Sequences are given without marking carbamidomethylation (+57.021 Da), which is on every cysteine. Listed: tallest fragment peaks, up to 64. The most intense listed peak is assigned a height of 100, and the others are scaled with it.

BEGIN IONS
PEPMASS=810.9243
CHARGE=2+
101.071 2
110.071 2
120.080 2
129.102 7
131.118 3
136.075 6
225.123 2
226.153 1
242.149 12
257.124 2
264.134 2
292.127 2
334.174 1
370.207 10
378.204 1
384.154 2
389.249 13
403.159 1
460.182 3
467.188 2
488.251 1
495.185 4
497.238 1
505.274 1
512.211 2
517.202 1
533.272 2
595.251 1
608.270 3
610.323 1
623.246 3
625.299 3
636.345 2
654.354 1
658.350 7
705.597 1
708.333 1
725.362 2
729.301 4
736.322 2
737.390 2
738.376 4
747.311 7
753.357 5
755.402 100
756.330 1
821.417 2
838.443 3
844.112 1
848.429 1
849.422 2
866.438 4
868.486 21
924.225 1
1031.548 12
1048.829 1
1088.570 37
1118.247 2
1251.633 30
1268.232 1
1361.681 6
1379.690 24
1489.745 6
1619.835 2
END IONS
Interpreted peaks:
389.249  y3
658.350  y6
755.402  y7
378.204  y7^2
868.486  y8
1031.548  y9
1088.570  y10
1251.633  y11
1379.690  y12
242.149  b2
370.207  b3
533.272  b4
753.357  b6
866.438  b7
737.390  y7-H2O
738.376  y7-NH3
1361.681  y12-H2O
1489.745  y13-H2O
225.123  b2-NH3
736.322  b6-NH3
848.429  b7-H2O
505.274  a4
725.362  a6
838.443  a7
257.124  QQ internal
264.134  QY-CO internal
292.127  QY internal
334.174  GYL internal
384.154  YGY internal
497.238  YGYL internal
512.211  QYGY internal
636.345  PPGDLR internal
101.071  Q immonium
136.075  Y immonium
Rank 1: LQQYGYLPPGDLRT (99%)
Calculated mass: 1619.8308 Da; Cleavages seen: 8 of 13

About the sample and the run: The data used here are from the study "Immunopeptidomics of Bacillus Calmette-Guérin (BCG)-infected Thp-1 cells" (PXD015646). Sample details: organism: Homo sapiens infected with Mycobacterium bovis BCG; strain: THP-1; material: macrophage-like cells (PMA-differentiated); treatment: infection with BCG-GFP; extract: HLA class I-bound peptides (W6/32 immunoprecipitation); fraction: pooled even HPLC fractions. The peptides were analyzed without enzymatic digestion. Instrument of acquisition: Orbitrap Fusion Lumos.